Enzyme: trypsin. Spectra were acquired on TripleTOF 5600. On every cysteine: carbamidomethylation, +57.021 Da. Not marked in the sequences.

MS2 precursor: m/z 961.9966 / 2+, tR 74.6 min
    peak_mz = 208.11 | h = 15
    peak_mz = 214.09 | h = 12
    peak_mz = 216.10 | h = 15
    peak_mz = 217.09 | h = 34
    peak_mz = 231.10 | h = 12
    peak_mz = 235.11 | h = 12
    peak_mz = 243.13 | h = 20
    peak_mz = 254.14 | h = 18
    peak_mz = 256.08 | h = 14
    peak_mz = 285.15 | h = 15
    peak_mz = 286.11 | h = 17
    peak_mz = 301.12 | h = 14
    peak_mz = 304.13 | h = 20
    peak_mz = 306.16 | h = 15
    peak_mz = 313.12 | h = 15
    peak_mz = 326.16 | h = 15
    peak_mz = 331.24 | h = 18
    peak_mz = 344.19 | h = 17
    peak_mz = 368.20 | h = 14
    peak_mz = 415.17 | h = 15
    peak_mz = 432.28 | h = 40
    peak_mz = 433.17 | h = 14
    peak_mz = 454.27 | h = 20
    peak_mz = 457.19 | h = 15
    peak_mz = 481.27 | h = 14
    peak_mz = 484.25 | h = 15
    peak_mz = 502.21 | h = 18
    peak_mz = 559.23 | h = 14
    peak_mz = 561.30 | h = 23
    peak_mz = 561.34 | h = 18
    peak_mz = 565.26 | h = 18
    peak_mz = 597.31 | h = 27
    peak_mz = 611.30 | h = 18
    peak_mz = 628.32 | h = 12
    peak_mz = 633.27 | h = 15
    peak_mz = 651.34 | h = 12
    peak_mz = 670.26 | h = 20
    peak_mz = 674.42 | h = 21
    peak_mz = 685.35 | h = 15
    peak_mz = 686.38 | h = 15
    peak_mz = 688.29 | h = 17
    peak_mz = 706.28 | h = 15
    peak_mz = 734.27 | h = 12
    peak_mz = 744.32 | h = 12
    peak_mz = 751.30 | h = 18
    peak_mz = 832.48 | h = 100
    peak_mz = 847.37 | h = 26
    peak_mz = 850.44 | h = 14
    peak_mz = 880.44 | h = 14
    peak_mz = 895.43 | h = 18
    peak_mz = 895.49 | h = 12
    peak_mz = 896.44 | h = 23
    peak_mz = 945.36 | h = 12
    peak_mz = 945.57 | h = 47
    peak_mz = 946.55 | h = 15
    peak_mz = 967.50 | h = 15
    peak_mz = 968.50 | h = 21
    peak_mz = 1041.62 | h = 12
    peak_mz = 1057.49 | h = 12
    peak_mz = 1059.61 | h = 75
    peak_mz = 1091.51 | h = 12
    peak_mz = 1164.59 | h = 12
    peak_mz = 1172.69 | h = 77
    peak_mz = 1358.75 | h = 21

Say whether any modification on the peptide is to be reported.
Negative.

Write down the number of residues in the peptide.
17 residues in total.

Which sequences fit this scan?
FSSENWLNIGTLETLAK (prob. 99%)

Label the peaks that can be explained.
ion	m/z
b2	235.11
int(NIG)	285.15
b3-H2O	304.13
y3	331.24
y4	432.28
b4-H2O	433.17
y6	674.42
b6-NH3	734.27
b6	751.30
y8	832.48
b7-NH3	847.37
y9	945.57
y10	1059.61
b9	1091.51
y11	1172.69
y12	1358.75

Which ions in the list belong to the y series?
y3, y4, y6, y8, y9, y10, y11 and y12.